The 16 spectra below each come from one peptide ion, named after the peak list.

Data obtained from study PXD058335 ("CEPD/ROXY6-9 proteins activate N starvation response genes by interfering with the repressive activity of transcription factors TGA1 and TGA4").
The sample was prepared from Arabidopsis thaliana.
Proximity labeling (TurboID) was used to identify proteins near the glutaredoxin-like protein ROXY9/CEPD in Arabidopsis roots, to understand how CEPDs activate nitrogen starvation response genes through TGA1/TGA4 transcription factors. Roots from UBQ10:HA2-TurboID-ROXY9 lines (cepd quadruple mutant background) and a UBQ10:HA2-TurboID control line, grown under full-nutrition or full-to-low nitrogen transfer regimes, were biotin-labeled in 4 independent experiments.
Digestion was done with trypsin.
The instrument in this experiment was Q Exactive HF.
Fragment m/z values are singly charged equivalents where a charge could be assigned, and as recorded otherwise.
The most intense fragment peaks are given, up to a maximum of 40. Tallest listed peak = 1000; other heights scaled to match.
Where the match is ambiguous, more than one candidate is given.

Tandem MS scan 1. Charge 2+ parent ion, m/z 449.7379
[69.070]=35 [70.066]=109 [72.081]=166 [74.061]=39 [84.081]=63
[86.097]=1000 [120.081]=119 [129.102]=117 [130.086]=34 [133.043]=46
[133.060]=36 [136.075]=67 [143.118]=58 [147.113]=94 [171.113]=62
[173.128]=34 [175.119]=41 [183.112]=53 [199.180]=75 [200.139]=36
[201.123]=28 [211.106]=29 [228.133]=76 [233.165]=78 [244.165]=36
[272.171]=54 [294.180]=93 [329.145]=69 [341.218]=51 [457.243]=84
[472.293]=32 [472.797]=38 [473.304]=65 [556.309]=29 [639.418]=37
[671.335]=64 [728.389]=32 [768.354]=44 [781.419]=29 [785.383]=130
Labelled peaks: imm V (72.081) | imm K-NH3 (84.081) | imm L/I (86.097) | imm F (120.081) | y1-H2O (129.102) | y1-NH3 (130.086) | imm Y (136.075) | y1 (147.113) | a2 (200.139) | b2-NH3 (211.106) | b2 (228.133) | y2 (294.180) | internal NDV (329.145) | y3 (457.243) | y4 (556.309) | y5 (671.335) | y6-NH3 (768.354) | y6 (785.383)
Suggested sequence: INDVYFK (0.99)

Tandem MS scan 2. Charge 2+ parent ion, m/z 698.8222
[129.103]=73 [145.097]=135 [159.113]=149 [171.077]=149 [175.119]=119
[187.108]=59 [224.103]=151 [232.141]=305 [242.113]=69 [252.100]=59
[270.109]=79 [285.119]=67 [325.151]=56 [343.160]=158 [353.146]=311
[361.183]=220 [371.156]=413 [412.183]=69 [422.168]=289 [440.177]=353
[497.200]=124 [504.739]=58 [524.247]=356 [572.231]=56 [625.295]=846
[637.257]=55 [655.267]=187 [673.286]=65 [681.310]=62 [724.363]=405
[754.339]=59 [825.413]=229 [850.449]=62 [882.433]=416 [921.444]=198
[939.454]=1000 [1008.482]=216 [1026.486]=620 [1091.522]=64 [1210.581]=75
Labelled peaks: a2 (171.077) | y1 (175.119) | y2 (232.141) | a3 (242.113) | b3-H2O (252.100) | b3 (270.109) | a4 (343.160) | b4-H2O (353.146) | y3 (361.183) | b4 (371.156) | b5-H2O (440.177) | b6-H2O (497.200) | y10-H2O²⁺ (504.739) | y4 (524.247) | b7 (572.231) | y5 (625.295) | b8-H2O (655.267) | b8 (673.286) | y6 (724.363) | b9-H2O (754.339) | y7 (825.413) | y8 (882.433) | y9-H2O (921.444) | y9 (939.454) | y10-H2O (1008.482) | y10 (1026.486)
Suggested sequence: (pyro)-QSATSGGTVTYEGR (0.99)

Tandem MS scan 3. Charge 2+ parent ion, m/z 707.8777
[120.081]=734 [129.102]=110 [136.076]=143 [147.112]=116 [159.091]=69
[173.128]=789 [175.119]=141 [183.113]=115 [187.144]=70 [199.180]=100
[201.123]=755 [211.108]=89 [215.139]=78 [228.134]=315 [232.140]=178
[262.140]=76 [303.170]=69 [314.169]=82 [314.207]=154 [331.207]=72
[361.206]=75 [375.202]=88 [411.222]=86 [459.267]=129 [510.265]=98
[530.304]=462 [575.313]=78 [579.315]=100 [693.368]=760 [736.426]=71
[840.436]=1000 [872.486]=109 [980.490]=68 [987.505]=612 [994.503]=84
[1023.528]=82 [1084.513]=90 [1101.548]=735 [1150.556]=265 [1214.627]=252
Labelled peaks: imm F (120.081) | imm Y (136.076) | a2 (173.128) | y1 (175.119) | b2-H2O (183.113) | b2 (201.123) | internal LN (228.134) | y2 (232.140) | b3 (314.207) | y3 (331.207) | internal LNF (375.202) | b4-NH3 (411.222) | y4 (459.267) | y5 (530.304) | b5 (575.313) | y6 (693.368) | y7 (840.436) | y8 (987.505) | y9-NH3 (1084.513) | y9 (1101.548) | y10 (1214.627)
Suggested sequence: SLLNFFYAQVGR (0.99)

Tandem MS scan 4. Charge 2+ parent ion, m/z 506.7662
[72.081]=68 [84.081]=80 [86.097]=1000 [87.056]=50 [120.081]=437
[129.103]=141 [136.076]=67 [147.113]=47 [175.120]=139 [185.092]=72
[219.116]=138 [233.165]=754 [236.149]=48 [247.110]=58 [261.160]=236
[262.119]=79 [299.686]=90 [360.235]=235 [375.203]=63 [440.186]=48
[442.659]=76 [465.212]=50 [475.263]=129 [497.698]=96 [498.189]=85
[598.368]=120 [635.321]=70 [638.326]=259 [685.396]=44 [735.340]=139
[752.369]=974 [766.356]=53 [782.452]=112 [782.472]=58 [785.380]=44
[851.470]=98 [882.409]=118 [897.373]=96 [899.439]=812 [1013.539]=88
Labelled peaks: imm K-NH3 (84.081) | imm L/I (86.097) | imm N (87.056) | imm F (120.081) | imm Y (136.076) | y1 (175.120) | a2 (233.165) | b2 (261.160) | internal FN (262.119) | y3 (360.235) | b3 (375.203) | y4 (475.263) | y5 (638.326) | y6-NH3 (735.340) | y6 (752.369) | y7-NH3 (882.409) | y7 (899.439)
Suggested sequence: IFNYDGKR (0.99)

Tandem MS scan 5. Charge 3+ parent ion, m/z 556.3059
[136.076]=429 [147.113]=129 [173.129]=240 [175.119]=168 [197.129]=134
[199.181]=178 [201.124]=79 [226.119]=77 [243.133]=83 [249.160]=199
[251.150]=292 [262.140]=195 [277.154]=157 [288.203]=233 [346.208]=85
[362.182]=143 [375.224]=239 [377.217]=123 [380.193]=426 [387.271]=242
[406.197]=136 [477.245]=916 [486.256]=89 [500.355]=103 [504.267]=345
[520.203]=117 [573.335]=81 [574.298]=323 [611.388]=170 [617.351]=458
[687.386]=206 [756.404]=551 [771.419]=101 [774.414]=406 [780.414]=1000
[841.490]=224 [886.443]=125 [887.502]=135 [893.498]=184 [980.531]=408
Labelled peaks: imm Y (136.076) | y1 (147.113) | internal LS-CO (173.129) | internal LS (201.124) | internal LE (243.133) | internal IY-CO (249.160) | b2 (251.150) | y2 (262.140) | internal IY (277.154) | b3-H2O (362.182) | y3 (375.224) | b3 (380.193) | internal YLE (406.197) | b4 (477.245) | y4-H2O (486.256) | y4 (504.267) | b5 (574.298) | y5 (617.351) | b6 (687.386) | b7-H2O (756.404) | b7 (774.414) | y6 (780.414) | b8 (887.502) | y7 (893.498) | y8 (980.531)
Suggested sequence: HLEPPLSIYLELDK (0.99)

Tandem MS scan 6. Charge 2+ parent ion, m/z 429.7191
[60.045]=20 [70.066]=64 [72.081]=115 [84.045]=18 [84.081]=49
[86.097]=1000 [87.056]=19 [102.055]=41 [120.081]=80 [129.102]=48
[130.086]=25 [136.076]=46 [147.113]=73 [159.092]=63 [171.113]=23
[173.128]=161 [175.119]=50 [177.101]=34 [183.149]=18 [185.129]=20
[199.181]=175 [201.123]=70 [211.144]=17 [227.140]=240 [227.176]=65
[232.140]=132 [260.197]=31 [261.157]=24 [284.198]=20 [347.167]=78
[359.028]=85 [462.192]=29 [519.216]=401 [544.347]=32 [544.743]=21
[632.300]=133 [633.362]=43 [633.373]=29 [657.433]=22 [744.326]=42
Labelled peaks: imm L/I (86.097) | internal LG (171.113) | y1 (175.119) | internal LL-CO (199.181) | b2 (227.140) | internal LL (227.176) | y2 (232.140) | internal LLG (284.198) | y3 (347.167) | y4 (462.192) | y5 (519.216) | y6 (632.300)
Suggested sequence: (ac)-ALLGDDGR (0.99)

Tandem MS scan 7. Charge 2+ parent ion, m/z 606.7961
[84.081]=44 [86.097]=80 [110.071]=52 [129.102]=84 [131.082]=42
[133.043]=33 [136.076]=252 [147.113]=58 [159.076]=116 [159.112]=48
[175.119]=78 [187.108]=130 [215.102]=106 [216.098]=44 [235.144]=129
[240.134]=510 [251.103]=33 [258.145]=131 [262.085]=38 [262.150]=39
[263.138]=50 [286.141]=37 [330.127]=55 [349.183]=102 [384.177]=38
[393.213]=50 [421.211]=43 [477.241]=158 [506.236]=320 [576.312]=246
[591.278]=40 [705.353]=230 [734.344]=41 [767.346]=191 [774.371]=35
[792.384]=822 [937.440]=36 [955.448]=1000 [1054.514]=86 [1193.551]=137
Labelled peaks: a2 (131.082) | imm Y (136.076) | b2 (159.076) | internal SV-CO (159.112) | y1 (175.119) | internal SV (187.108) | internal QS (216.098) | internal VY-CO (235.144) | b3-H2O (240.134) | internal YS (251.103) | b3 (258.145) | y2 (262.150) | internal VY (263.138) | y3 (349.183) | a4 (393.213) | b4 (421.211) | y4 (477.241) | y5 (576.312) | y6 (705.353) | y7-H2O (774.371) | y7 (792.384) | y8-H2O (937.440) | y8 (955.448) | y9 (1054.514)
Suggested sequence: ASVYSEVQSSR (0.99)

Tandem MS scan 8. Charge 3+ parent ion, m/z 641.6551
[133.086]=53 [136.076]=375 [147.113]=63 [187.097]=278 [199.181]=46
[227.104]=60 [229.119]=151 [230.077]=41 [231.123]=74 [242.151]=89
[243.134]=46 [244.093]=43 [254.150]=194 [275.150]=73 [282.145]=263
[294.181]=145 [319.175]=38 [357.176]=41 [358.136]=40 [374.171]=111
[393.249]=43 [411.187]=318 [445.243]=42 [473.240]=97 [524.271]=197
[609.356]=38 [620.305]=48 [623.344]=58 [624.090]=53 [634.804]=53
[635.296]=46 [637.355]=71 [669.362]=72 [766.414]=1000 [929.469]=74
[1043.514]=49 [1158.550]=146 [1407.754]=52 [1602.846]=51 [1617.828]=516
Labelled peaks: imm Y (136.076) | y1 (147.113) | internal PE (227.104) | internal VE (229.119) | internal DN (230.077) | internal LQ (242.151) | internal EL (243.134) | internal QD (244.093) | a3 (254.150) | b3 (282.145) | y2 (294.181) | internal LQD (357.176) | internal QDN (358.136) | internal PEF (374.171) | y3 (393.249) | b4 (411.187) | internal PEFV (473.240) | b5 (524.271) | a6 (609.356) | internal PEFVF (620.305) | y10-H2O²⁺ (634.804) | y10-NH3²⁺ (635.296) | b6 (637.355) | y5 (669.362) | y6 (766.414) | y7 (929.469) | y8 (1043.514) | y9 (1158.550)
Suggested sequence: (pyro)-QAVELLQDNYPEFVFK (0.99)

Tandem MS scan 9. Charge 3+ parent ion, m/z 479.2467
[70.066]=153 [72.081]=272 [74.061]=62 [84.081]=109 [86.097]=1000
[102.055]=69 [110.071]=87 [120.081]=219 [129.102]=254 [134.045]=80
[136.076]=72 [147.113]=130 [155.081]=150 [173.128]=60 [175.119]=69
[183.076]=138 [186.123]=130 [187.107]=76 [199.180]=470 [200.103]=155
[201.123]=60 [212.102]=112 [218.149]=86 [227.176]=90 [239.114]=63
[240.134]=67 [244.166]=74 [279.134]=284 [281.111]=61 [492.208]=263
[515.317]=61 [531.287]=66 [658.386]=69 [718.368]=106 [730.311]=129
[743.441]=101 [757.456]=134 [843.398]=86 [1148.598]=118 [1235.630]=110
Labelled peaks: imm V (72.081) | y1²⁺ (74.061) | imm K-NH3 (84.081) | imm L/I (86.097) | a1 (102.055) | y1-H2O (129.102) | y1 (147.113) | b2-H2O (183.076) | y2-NH3 (201.123) | y2 (218.149) | y9²⁺ (531.287) | y10 (1148.598) | y11 (1235.630)
Suggested sequence: EASSC(cam)DLKDLVAK (0.90)

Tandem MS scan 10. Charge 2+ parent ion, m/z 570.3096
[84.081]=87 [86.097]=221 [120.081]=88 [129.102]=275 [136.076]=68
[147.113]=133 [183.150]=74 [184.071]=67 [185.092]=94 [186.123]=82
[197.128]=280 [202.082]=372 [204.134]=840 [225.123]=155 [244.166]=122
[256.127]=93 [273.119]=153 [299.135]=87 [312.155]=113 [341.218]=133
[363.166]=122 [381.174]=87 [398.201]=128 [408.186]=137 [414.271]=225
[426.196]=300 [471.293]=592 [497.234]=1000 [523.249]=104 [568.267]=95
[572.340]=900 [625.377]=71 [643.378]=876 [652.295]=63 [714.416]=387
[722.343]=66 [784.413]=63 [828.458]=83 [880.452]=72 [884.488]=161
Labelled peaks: imm K-NH3 (84.081) | imm L/I (86.097) | y1-H2O (129.102) | y1 (147.113) | internal SN-H2O (184.071) | y2-H2O (186.123) | a2 (197.128) | internal SN (202.082) | y2 (204.134) | b2 (225.123) | internal TGP (256.127) | internal SNA (273.119) | b3 (312.155) | a4 (398.201) | b4-H2O (408.186) | y4 (414.271) | b4 (426.196) | y5 (471.293) | b5 (497.234) | b6 (568.267) | y6 (572.340) | y7 (643.378) | b7-NH3 (652.295) | y8 (714.416) | y9 (828.458)
Suggested sequence: (pyro)-QLSNAATGPIGK (0.90)

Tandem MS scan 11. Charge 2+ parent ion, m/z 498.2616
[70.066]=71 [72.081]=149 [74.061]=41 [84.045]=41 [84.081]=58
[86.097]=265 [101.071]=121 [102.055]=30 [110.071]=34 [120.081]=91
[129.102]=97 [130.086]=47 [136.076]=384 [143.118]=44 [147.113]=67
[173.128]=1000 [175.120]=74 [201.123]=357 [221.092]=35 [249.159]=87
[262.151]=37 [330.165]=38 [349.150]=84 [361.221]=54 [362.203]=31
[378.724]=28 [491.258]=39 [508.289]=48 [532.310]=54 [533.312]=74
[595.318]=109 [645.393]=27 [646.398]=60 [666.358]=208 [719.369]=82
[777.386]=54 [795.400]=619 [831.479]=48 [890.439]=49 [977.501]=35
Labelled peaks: imm V (72.081) | a1 (74.061) | imm E-H2O (84.045) | imm E (102.055) | imm F (120.081) | a2 (173.128) | y1 (175.120) | b2 (201.123) | y2 (262.151) | b3 (330.165) | y3 (361.221) | y4-NH3 (491.258) | y4 (508.289) | y5 (595.318) | y6 (666.358) | y7-H2O (777.386) | y7 (795.400)
Suggested sequence: TVEASFVSR (0.99)

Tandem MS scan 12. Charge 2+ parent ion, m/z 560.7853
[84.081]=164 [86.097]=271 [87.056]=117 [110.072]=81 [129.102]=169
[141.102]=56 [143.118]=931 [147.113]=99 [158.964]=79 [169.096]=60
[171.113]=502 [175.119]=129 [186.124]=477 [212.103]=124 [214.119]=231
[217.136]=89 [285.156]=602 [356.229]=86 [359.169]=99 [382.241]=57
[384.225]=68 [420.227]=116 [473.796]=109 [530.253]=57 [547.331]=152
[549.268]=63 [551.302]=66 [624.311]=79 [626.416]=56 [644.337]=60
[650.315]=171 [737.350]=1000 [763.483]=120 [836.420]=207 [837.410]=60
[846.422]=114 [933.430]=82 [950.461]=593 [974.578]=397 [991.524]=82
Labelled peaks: imm K-NH3 (84.081) | imm L/I (86.097) | imm N (87.056) | y1-H2O (129.102) | a2 (143.118) | y1 (147.113) | b2 (171.113) | internal VN-CO (186.124) | internal VN (214.119) | b3 (285.156) | a4 (356.229) | b4 (384.225) | y3 (420.227) | y4 (549.268) | y5 (650.315) | y6 (737.350) | y7 (836.420) | y8-NH3 (933.430) | y8 (950.461)
Suggested sequence: AVNVSTEC(cam)LK (0.99)

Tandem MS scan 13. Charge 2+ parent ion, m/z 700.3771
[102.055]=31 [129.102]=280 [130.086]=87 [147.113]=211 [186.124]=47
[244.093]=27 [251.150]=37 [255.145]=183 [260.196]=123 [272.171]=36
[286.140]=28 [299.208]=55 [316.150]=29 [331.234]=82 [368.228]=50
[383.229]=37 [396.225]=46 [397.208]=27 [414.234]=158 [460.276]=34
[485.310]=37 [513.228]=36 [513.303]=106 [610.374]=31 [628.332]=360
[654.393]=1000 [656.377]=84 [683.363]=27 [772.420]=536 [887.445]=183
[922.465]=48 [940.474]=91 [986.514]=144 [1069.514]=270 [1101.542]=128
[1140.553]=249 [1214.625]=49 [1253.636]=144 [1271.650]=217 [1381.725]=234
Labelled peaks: imm E (102.055) | y1-H2O (129.102) | y1-NH3 (130.086) | y1 (147.113) | b2 (186.124) | internal NE (244.093) | y2 (260.196) | internal GLD (286.140) | b3 (299.208) | y3 (331.234) | b4-H2O (396.225) | b4-NH3 (397.208) | b4 (414.234) | y4 (460.276) | a5 (485.310) | internal PTNEA (513.228) | b5 (513.303) | b6 (628.332) | y7 (772.420) | y8 (887.445) | b9-H2O (922.465) | b9 (940.474) | y9 (986.514) | b10 (1069.514) | y10 (1101.542) | b11 (1140.553) | y11 (1214.625) | b12 (1253.636) | y12 (1271.650)
Suggested sequence: KGLDVDPTNEALK (0.99)

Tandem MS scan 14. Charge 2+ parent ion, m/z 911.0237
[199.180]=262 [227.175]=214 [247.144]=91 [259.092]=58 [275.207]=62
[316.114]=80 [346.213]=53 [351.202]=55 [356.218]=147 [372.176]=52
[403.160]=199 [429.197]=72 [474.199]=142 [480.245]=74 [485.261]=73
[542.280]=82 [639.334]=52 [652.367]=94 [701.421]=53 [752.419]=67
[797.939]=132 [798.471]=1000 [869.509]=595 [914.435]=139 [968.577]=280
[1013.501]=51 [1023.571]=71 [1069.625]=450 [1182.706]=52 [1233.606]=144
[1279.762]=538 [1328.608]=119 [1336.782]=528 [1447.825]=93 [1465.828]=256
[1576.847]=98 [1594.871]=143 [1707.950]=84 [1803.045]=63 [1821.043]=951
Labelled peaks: a2 (199.180) | b2 (227.175) | internal EE (259.092) | y2 (275.207) | internal EEG (316.114) | b3 (356.218) | internal IEE (372.176) | internal IEEG (429.197) | b4 (485.261) | b5 (542.280) | b6 (639.334) | internal PPETVK (652.367) | y6 (701.421) | b7 (752.419) | y15²⁺ (797.939) | y7 (798.471) | y8 (869.509) | y9 (968.577) | b10 (1023.571) | y10 (1069.625) | y11 (1182.706) | y12 (1279.762) | y13 (1336.782) | y14-H2O (1447.825) | y14 (1465.828) | y15-H2O (1576.847) | y15 (1594.871) | y16 (1707.950) | prec (1821.043)
Suggested sequence: IIEEGPITVAPPETVKK (0.99)

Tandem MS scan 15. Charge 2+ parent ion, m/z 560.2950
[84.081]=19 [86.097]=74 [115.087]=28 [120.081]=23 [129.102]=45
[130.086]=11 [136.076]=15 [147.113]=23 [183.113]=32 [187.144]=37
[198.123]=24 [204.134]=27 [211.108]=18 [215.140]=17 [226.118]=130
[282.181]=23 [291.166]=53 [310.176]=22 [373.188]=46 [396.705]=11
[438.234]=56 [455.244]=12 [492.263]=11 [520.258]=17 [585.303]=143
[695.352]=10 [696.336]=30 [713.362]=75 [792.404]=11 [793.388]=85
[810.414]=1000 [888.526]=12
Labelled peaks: imm K-NH3 (84.081) | imm F (120.081) | y1-H2O (129.102) | y1-NH3 (130.086) | y1 (147.113) | a2 (183.113) | internal PQ-CO (198.123) | y2 (204.134) | b2 (211.108) | internal PQ (226.118) | a3 (282.181) | y3 (291.166) | b3 (310.176) | internal PQF (373.188) | y7-H2O²⁺ (396.705) | y4 (438.234) | y8²⁺ (455.244) | internal PQFF (520.258) | y5 (585.303) | y6-H2O (695.352) | y6-NH3 (696.336) | y6 (713.362) | y7-H2O (792.404) | y7-NH3 (793.388) | y7 (810.414)
Suggested sequence: (pyro)-QVVPQFFSGK (0.99)

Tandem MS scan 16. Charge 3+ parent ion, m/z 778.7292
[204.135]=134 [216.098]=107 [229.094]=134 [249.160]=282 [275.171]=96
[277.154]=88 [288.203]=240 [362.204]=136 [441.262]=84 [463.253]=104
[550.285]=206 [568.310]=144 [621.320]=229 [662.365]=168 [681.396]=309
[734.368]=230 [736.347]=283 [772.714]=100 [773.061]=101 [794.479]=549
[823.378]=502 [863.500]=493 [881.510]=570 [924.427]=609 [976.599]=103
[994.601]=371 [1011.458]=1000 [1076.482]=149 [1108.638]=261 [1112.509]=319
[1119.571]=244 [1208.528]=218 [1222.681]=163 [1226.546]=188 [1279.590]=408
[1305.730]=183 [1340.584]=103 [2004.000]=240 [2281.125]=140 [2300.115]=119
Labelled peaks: y2 (204.135) | internal NT (216.098) | internal NN (229.094) | y3 (275.171) | y4 (362.204) | b8²⁺ (441.262) | y5 (463.253) | y6 (550.285) | b5 (568.310) | y7 (621.320) | b12²⁺ (662.365) | b6 (681.396) | y8 (736.347) | prec-NH3³⁺ (773.061) | b7 (794.479) | y9 (823.378) | b8-H2O (863.500) | b8 (881.510) | y10 (924.427) | b9 (994.601) | y11 (1011.458) | b10 (1108.638) | y12 (1112.509) | y13-H2O (1208.528) | b11 (1222.681) | y13 (1226.546) | b12-H2O (1305.730) | y14 (1340.584)
Suggested sequence: KPQDVLLSINNTSTSDASTSAGK (0.99)